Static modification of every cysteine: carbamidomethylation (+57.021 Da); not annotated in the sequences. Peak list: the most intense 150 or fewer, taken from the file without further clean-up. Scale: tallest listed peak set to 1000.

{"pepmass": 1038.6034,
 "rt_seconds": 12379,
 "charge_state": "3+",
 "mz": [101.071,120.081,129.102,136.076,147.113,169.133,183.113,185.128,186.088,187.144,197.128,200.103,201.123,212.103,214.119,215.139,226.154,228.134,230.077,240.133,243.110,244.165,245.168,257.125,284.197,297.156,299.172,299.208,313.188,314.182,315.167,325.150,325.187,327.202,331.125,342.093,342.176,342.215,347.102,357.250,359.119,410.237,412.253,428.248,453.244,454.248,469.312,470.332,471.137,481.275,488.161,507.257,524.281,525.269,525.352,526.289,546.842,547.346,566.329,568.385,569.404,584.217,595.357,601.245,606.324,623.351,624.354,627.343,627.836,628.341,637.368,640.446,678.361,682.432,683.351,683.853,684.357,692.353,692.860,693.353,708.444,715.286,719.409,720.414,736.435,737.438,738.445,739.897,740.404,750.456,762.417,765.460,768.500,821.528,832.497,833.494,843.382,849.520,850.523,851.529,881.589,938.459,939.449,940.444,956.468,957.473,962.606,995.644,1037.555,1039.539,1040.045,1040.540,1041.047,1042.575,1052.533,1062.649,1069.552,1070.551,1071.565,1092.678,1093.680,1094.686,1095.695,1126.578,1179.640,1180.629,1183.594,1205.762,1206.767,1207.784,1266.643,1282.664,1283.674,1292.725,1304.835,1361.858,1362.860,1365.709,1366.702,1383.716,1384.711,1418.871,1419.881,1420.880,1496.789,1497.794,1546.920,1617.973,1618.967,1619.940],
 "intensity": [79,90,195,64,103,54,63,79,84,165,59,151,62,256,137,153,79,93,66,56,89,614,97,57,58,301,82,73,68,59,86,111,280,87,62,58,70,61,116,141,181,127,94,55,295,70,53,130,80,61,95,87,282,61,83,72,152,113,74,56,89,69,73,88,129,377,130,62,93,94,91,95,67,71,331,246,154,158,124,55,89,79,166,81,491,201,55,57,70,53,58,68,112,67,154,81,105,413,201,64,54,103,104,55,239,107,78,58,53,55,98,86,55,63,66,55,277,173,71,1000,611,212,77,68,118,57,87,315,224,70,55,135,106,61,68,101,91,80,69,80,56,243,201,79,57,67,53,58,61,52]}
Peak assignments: 147.11 y1 +K, 244.17 y2 +P, 357.25 y3 +L, 470.33 y4 +L, 569.40 y5 +V, 640.45 y6 +A, 768.50 y7 +Q, 881.59 y8 +I, 1092.68 y10 +PN, 546.84 y10 2+, 1205.76 y11 +L, 1304.84 y12 +V, 1361.86 y13 +G, 1418.87 y14 +G, 1546.92 y15 +Q, 1617.97 y16 +A, 230.08 b2 +ND, 359.12 b3 +E, 488.16 b4 +E, 601.25 b5 +L, 715.29 b6 +N, 843.38 b7 +K, 956.47 b8 +L, 1069.55 b9 +L, 1126.58 b10 +G, 1183.59 b11 +G, 1282.66 b12 +V, 1383.72 b13 +T, 692.35 b13 2+, 1496.79 b14 +I, 129.10 y1-H2O, 226.15 y2-H2O, 765.46 y15-NH3 2+, 342.09 b3-NH3, 471.14 b4-NH3, 584.22 b5-NH3, 938.46 b8-H2O, 939.45 b8-NH3, 1052.53 b9-NH3, 1365.71 b13-H2O, 683.35 b13-H2O 2+, 739.90 b14-H2O 2+, 331.13 a3, 183.11 int(VT-H2O), 185.13 int(IA), 186.09 int(QG), 187.14 int(TI-CO), 197.13 int(TI-H2O), 200.10 int(AQ), 201.12 int(VT), 212.10 int(PN), 214.12 int(GGV), 215.14 int(TI), 228.13 int(LN), 243.11 int(QGG), 257.13 int(AQG), 284.20 int(LLG), 299.17 int(QAV), 313.19 int(IAQ), 315.17 int(GGVT), 325.19 int(LPN), 327.20 int(LGGV), 342.18 int(QGGV), 412.25 int(IQAV), 453.24 int(PNIQ), 469.31 int(LNKL), 524.28 int(PNIQA), 623.35 int(PNIQAV), 101.07 imm(Q), 245.17 y2 isotope, 454.25 int(PNIQ) isotope, 547.35 y10 2+ isotope, 624.35 int(PNIQAV) isotope, 683.85 b13-H2O 2+ isotope, 684.36 b13-H2O 2+ 2nd isotope, 692.86 b13 2+ isotope, 740.40 b14-H2O 2+ isotope, 957.47 b8 isotope, 1070.55 b9 isotope, 1093.68 y10 isotope, 1094.69 y10 2nd isotope, 1095.70 y10 3rd isotope, 1206.77 y11 isotope, 1283.67 b12 isotope, 1362.86 y13 isotope, 1366.70 b13-H2O isotope, 1384.71 b13 isotope, 1419.88 y14 isotope, 1420.88 y14 2nd isotope, 1497.79 b14 isotope, 1618.97 y16 isotope
Potential peptides:
- NDEELNKLLGGVTIAQGGVLPNIQAVLLPK 0.90
Chemical formula: C139H237N37O43
Precursor error: +12.4 ppm
Measured neutral mass: 3112.788 Da

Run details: Sample species: Homo sapiens. Conditions of this sample: material: breast tumour tissue (FFPE) spiked with super-SILAC mix. Spectra were acquired by HCD fragmentation.